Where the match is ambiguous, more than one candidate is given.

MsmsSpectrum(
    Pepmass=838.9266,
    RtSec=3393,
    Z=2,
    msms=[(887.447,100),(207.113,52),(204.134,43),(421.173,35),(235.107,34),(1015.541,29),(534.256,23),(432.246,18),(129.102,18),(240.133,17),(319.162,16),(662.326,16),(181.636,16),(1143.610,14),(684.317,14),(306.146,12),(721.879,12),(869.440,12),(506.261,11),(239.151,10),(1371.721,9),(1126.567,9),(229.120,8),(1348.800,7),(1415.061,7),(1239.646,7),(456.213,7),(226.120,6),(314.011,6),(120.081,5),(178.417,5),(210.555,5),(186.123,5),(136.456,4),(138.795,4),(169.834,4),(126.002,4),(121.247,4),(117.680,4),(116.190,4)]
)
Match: SFADLQKPQTELDGK [secure, 99%]
Mods: none
Monoisotopic mass: 1675.8417 Da
Backbone bonds with an ion: 10 of 14
Termini: one end was not made by the enzyme
Stretches of unproven order: S1-F2, K7-P8, T10-E11, G14-K15
Interpreted peaks:
mz,ion
204.134,y2
319.162,y3
432.246,y4
1143.610,y10
1371.721,y12
721.879,y13^2
235.107,b2
306.146,b3
421.173,b4
534.256,b5
662.326,b6
887.447,b8
1015.541,b9
129.102,y1-H2O
186.123,y2-H2O
1126.567,y10-NH3
1239.646,y11-NH3
869.440,b8-H2O
207.113,a2
506.261,a5
226.120,internal-PQ
229.120,internal-DL
456.213,internal-PQTE
684.317,internal-PQTELD
120.081,immonium F

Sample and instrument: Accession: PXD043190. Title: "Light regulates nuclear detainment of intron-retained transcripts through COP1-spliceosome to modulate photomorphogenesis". In terms of species, the sample is from Arabidopsis thaliana. Conditions of this sample: genotype: DCS2 overexpression (YFP tag); treatment: immunoprecipitation bait DCS2 (YFP tag). The proteins underwent trypsin digestion. The measurements used Orbitrap Fusion as the mass spectrometer and HCD for fragmentation.